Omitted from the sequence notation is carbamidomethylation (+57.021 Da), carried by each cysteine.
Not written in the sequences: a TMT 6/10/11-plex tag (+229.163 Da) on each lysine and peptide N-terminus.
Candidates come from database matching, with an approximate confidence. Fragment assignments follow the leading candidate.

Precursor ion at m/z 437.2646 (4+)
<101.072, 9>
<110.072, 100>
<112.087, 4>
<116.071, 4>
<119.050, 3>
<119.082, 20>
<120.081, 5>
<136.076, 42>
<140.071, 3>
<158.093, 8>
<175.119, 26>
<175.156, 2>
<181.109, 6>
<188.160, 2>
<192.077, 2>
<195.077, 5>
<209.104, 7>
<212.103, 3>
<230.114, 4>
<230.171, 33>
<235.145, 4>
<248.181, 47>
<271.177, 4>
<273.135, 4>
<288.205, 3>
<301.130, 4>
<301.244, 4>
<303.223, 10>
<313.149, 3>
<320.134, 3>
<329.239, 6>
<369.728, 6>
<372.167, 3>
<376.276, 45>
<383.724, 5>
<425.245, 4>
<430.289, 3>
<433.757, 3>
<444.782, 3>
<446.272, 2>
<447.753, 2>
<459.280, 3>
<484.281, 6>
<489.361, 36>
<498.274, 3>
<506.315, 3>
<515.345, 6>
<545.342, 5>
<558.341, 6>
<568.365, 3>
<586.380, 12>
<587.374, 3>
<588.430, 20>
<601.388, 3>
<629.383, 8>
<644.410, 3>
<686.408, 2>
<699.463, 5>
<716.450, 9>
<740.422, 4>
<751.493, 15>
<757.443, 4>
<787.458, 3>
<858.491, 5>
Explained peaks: 101.072 immonium Q | 110.072 immonium H | 136.076 immonium Y | 181.109 internal AH-CO | 209.104 internal AH | 212.103 internal QT-H2O | 230.114 internal QT | 230.171 cleaved tag | 273.135 internal HY-CO | 301.130 internal HY | 303.223 a1 | 372.167 internal AHY | 376.276 y1 | 444.782 y5^2+ | 459.280 b2 | 489.361 y2 | 498.274 b7^2+ | 588.430 y3 | 751.493 y4 | 787.458 b5 | 858.491 b6
Assignment: TQTVQAHYVLK (prob. 99%)
Share of listed intensity explained: 58%
Species: Bos taurus
Observed mass: 1745.029 Da

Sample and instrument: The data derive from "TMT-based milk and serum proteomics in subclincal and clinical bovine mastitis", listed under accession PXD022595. Species: Bos taurus. BCA protein assay; 35 µg protein reduced (DTT), alkylated (IAA), acetone-precipitated, trypsin-digested; TMT sixplex labelling with pooled internal standard; DDA LC-MS/MS on Q Exactive. The sample: material: serum. The enzyme used for digestion was trypsin. Instrument: Q Exactive.